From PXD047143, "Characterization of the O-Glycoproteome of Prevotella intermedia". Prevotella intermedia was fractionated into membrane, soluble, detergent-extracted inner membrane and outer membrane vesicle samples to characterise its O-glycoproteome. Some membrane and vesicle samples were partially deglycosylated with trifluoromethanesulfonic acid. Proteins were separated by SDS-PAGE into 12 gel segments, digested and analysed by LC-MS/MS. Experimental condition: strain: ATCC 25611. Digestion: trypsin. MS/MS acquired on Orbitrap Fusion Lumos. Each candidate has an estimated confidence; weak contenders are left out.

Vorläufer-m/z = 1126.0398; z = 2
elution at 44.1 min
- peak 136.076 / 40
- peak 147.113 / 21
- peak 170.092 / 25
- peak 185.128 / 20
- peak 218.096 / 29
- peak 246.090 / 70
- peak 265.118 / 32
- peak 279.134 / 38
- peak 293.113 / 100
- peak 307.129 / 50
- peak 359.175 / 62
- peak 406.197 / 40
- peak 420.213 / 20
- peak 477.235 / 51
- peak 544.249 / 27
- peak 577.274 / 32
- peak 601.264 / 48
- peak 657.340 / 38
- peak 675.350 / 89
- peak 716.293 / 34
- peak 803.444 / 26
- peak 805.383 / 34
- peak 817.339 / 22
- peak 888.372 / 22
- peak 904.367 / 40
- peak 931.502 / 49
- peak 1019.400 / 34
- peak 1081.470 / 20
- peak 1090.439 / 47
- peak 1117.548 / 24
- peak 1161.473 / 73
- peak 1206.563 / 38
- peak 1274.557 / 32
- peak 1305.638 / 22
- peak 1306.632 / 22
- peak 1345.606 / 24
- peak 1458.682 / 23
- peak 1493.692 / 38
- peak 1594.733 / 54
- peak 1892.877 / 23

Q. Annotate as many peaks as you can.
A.
mz,ion
147.113,y(1) +K
675.350,y(6)
803.444,y(7) +K
931.502,y(9) +GA
1206.563,y(11) +C[Carbamidomethyl]D
1305.638,y(12) +V
1493.692,y(14) +GM
1594.733,y(15) +T
1892.877,y(18) +ANL
246.090,b(2) +NM
359.175,b(3) +I
544.249,b(5) +AN
657.340,b(6) +L
218.096,a(2)
1306.632,y(12) 13C

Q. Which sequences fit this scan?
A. NMIANLTGMVC[Carbamidomethyl]DGAKPSC[Carbamidomethyl]ALK (99%)

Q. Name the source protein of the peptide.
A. UPF0597 protein CLI71_04110 (CLI71_04110, A0A2A6EGP1), residues 348 to 368; number of other genes with the same peptide: 10.

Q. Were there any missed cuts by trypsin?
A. No, none.

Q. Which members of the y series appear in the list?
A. y1, y6, y7, y9, y11, y12, y14, y15 and y18.

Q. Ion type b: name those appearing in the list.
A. b2, b3, b5 and b6.